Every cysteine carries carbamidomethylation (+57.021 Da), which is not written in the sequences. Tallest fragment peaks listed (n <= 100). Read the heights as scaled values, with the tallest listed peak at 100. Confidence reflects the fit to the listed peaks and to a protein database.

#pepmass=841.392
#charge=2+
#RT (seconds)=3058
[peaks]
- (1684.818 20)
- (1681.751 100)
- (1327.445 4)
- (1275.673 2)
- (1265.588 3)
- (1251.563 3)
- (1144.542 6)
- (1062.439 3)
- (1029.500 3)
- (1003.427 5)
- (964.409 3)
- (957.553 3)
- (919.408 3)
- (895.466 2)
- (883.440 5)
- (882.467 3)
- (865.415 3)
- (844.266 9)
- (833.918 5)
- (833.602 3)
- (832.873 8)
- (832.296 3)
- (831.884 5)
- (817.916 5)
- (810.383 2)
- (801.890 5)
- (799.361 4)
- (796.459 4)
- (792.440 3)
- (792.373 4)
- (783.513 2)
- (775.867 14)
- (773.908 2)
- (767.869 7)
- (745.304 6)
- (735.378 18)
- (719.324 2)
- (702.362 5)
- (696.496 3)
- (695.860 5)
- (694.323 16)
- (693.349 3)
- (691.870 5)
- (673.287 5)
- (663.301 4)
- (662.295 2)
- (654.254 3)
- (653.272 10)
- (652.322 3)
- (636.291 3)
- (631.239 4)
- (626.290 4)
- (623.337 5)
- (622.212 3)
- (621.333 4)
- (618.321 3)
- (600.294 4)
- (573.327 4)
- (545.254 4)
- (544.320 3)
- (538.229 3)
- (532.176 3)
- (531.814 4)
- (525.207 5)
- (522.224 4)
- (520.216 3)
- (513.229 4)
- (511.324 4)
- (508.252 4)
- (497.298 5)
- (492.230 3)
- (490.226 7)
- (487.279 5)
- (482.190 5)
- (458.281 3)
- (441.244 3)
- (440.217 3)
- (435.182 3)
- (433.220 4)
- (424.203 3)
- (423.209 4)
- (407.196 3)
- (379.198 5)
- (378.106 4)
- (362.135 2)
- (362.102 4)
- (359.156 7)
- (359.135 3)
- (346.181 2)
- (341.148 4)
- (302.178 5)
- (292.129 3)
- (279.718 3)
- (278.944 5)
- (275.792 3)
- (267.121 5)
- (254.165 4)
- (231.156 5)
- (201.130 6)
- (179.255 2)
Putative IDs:
  MYKDDFFNLETMK, probability 99%
Molecular formula: C76H112N16O23S2; Neutral mass: 1680.769 Da; Stretches of unproven order: T11-K13
Assigned peaks: y6 735.378, y11(2+) 694.323, y12(2+) 775.867, b5 653.272, p-NH3(2+) 832.873, int. KDD 359.156, y4-H2O 490.226, y9 1144.542, y3 379.198, a2 267.121, y4 508.252, b8-H2O(2+) 522.224, y7-NH3(2+) 433.220, y5 621.333, b3 423.209, b4 538.229, int. YKD 407.196, y8 1029.500, b4-H2O 520.216, y7-NH3 865.415

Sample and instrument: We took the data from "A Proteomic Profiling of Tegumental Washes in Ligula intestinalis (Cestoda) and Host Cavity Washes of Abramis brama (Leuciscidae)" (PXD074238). Recorded for this sample: extract: PBS wash with protease inhibitors. Digestion of the proteins employed trypsin. Mass spectrometer used: timsTOF Pro.